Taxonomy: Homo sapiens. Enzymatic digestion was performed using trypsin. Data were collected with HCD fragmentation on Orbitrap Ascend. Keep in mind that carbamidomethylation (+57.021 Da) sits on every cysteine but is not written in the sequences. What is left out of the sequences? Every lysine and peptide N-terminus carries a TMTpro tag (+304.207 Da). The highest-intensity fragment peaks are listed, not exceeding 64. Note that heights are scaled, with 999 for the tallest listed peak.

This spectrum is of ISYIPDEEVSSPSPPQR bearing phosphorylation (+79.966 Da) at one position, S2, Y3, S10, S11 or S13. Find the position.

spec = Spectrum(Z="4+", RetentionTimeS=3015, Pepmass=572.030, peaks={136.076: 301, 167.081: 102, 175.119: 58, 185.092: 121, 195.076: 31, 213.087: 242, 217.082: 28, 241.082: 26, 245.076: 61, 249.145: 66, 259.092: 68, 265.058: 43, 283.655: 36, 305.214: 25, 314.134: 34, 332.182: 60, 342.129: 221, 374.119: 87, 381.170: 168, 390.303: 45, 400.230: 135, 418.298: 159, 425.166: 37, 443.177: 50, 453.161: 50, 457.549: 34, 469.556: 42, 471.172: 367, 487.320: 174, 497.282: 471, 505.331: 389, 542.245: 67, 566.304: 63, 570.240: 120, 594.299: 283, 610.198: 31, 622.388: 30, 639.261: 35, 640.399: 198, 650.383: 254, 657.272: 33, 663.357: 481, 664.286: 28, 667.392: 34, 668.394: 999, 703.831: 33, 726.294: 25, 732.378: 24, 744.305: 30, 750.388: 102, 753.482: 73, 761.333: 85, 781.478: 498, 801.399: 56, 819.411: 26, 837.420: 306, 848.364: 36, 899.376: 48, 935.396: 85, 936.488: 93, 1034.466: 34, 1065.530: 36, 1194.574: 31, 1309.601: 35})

Position of the modification: S13. Written out: ISYIPDEEVSSPS(+79.97)PPQR. Supporting ion data: y6(2+) at 381.170, y5 at 664.286 and y6 at 761.333. Fit: S13, not S11. Checked against y6(2+) at 381.170, y6 at 761.333 and y7 at 848.364: S13 fits, no fit for S10. Agreement with y6(2+) at 381.170, b3 at 668.394 and b4 at 781.478 is found for S13 but not for Y3.

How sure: 0.99
Assigned peaks: 136.076 [Y immonium], 167.081 [internal-SP-18], 175.119 [y1], 185.092 [internal-SP], 213.087 [internal-PD], 217.082 [internal-DE-28], 241.082 [internal-EE-18], 245.076 [internal-DE], 249.145 [y4(2+)], 259.092 [internal-EE], 265.058 [internal-PS(+79.97)], 283.655 [y5-98(2+)], 305.214 [tag ion], 332.182 [y6-98(2+)], 342.129 [internal-PDE], 374.119 [internal-DEE], 381.170 [y6(2+)], 390.303 [a1], 400.230 [y3], 418.298 [b1], 471.172 [internal-PDEE], 487.320 [b2-18], 497.282 [y4], 505.331 [b2], 566.304 [y5-98], 570.240 [internal-PDEEV], 640.399 [a3], 650.383 [b3-18], 657.272 [internal-PDEEVS], 663.357 [y6-98], 664.286 [y5], 668.394 [b3], 703.831 [y13-98(2+)], 744.305 [y6-17], 750.388 [y7-98], 753.482 [a4], 761.333 [y6], 781.478 [b4], 837.420 [y8-98], 848.364 [y7], 935.396 [y8], 936.488 [y9-98], 1034.466 [y9], 1065.530 [y10-98], 1194.574 [y11-98], 1309.601 [y12-98]